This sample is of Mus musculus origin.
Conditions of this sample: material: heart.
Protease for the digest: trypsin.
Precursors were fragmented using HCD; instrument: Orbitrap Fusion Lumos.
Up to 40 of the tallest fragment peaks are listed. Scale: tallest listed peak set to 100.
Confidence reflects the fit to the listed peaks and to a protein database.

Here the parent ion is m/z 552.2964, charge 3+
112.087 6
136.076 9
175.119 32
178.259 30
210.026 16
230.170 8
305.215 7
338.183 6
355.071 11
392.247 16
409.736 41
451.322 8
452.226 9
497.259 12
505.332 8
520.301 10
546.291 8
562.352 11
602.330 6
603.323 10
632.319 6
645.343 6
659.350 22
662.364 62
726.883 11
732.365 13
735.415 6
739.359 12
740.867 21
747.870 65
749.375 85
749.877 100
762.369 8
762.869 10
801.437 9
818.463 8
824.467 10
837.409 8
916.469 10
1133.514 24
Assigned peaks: {"y1": 175.119, "y2": 338.183, "y3": 452.226, "y5": 662.364, "y6": 818.463, "y6^2": 409.736, "y10^2": 632.319, "b1": 392.247, "b2": 505.332, "b3": 562.352, "b5": 837.409, "b6^2": 497.259, "b8^2": 602.330, "b9^2": 659.350, "y6-NH3": 801.437, "y7-NH3": 916.469, "y9-NH3": 1133.514, "b10-NH3^2": 732.365, "p-H2O^3": 546.291, "Imm-R-NH3": 112.087, "Imm-Y": 136.076, "whole tag": 305.215}
Potential peptides:
1. (tmtpro)-SIGC(cam)DRPINYR (99%)
Mods: a TMTpro tag on the N-terminus and carbamidomethylation on C4 | Bonds covered: 8 of 10 | Source protein: Prostaglandin reductase-3 (Ptgr3, Q8BGC4) | Residues: 215-225 | Observed mass: 1653.867 Da | Order not shown by the fragments: C4-D5, P7-I8